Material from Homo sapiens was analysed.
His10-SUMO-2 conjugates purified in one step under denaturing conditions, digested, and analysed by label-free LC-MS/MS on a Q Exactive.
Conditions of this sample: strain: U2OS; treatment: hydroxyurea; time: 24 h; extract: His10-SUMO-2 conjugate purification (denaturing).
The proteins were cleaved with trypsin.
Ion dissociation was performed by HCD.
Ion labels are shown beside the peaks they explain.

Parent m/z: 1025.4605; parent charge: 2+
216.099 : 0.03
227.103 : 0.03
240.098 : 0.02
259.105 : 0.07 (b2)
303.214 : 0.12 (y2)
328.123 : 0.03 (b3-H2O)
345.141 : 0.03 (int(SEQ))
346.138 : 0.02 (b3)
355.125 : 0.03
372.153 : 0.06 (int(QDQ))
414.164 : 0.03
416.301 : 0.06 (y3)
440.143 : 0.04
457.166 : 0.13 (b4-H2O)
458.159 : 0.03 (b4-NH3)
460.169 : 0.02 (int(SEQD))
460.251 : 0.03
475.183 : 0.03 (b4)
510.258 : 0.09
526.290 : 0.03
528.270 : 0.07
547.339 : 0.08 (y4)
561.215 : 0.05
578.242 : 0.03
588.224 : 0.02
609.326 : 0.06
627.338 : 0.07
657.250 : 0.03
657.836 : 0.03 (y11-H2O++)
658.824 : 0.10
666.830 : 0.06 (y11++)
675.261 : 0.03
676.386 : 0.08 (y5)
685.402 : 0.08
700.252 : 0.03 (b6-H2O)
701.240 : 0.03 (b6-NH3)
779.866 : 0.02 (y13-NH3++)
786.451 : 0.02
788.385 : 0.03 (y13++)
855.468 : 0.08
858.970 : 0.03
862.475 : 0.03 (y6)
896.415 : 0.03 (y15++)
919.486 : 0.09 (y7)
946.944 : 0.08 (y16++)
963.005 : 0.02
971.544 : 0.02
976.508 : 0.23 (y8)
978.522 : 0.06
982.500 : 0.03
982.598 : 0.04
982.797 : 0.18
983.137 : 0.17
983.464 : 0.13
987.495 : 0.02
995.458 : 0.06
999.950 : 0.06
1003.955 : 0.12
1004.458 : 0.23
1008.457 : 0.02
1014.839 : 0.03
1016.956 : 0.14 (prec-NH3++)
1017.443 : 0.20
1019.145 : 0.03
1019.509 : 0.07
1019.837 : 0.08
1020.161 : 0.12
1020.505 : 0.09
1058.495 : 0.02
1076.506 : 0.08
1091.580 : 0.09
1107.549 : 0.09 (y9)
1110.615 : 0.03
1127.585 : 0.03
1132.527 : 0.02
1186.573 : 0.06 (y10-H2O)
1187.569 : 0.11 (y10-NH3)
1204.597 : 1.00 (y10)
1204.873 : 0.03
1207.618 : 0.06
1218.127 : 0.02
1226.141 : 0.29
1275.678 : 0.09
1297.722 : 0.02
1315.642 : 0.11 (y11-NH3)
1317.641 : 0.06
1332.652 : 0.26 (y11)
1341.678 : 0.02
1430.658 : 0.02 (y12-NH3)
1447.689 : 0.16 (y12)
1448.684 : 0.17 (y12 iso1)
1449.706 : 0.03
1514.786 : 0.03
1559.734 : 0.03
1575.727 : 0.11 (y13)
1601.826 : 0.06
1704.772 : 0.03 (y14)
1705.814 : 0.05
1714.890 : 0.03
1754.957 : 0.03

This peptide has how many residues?
The peptide is 17 residues long.

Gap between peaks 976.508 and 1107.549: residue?
It works out to 131.041, which fits methionine (M) (residue mass 131.040).

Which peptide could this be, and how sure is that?
[Carbamyl]-NTSEQDQPMGGWEMIRK - high, 99%

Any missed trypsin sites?
1 missed: after R16.

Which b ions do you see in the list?
b2, b3 and b4.